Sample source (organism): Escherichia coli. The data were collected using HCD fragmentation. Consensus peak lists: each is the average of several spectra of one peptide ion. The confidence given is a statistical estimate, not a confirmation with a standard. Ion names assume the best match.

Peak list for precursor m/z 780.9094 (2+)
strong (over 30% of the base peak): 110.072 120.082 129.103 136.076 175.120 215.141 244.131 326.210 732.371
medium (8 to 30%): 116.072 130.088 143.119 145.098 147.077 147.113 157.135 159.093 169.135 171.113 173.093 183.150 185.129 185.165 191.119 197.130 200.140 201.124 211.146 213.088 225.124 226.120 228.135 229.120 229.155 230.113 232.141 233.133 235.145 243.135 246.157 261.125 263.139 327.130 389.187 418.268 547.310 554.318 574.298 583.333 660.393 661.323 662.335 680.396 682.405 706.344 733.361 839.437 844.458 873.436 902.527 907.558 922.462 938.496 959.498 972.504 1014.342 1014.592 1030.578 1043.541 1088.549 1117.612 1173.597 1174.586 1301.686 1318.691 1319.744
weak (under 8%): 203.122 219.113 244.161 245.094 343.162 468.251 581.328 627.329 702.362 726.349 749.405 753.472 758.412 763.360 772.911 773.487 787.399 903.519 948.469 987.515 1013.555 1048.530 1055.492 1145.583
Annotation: {"y1-H2O": 129.103, "a2": 215.141, "y8": 902.527, "y6": 660.393, "y1": 147.113, "b2": 243.135, "y4": 418.268, "y5": 547.310, "y12": 1318.691, "b2-H2O": 225.124, "y10": 1117.612, "y1-NH3": 130.088, "y9": 1030.578, "y8 isotope": 903.519, "y7": 773.487, "y9-NH3": 1013.555}
Rank 1: ELSNSQELLETGIK
How sure: probable
Modifications: none | Molecular formula: C66H113N17O26 | Theoretical neutral mass: 1559.8043 Da | Source protein: ATP synthase subunit beta (atpD, P0ABB4) | Protein positions: 119-132 | Order not fixed by the main ion series: E1-L2, S3-N4, T11-I13